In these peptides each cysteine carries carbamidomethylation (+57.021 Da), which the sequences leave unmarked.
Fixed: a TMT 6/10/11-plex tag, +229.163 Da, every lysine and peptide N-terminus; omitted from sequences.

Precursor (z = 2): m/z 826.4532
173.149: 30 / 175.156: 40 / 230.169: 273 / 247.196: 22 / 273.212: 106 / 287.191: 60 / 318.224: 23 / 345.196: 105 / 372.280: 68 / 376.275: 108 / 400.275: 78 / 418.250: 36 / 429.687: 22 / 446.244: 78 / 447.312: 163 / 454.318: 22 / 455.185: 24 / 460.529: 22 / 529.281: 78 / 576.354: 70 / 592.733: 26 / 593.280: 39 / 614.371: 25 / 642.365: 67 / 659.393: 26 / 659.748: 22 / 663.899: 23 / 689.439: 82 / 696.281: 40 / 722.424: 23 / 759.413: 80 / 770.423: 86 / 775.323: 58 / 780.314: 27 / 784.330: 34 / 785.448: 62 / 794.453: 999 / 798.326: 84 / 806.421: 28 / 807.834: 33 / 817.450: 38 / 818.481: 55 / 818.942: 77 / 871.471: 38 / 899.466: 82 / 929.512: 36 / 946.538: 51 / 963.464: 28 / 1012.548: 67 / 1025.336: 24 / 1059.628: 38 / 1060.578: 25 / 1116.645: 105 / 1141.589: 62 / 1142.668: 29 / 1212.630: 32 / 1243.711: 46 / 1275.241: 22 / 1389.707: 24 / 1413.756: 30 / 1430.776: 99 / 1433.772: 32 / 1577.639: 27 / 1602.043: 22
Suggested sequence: DTM[Oxidation]LQELEAK (99%)
Mods: oxidation on M3 | Formula: C65[13C]8H124N14[15N]2O24S | Error: +0.9 ppm | Intensity explained: 63% | Protein match: GRIP and coiled-coil domain-containing protein 2 (Gcc2, Q8CHG3) | Location: 574-583 | Neutral mass: 1650.892 Da
Assignments:
230.169 → intact tag
345.196 → b1
376.275 → y1
418.250 → a2
446.244 → b2
447.312 → y2
529.281 → b3-CH4SO
576.354 → y3
593.280 → b3
642.365 → b4-CH4SO
689.439 → y4
770.423 → b5-CH4SO
794.453 → prec-CH4SO++
817.450 → prec-H2O++
818.481 → y5
899.466 → b6-CH4SO
929.512 → y6-NH3
946.538 → y6
963.464 → b6
1012.548 → b7-CH4SO
1059.628 → y7
1141.589 → b8-CH4SO
1142.668 → y8-CH4SO
1212.630 → b9-CH4SO
1243.711 → y9-CH4SO

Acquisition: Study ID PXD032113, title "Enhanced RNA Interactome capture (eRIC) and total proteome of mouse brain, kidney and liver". Sample source (organism): Mus musculus. Conditions of this sample: strain: C57BL/6J; genotype: wild type. The digest was prepared with trypsin. Source instrument: Orbitrap Fusion Lumos.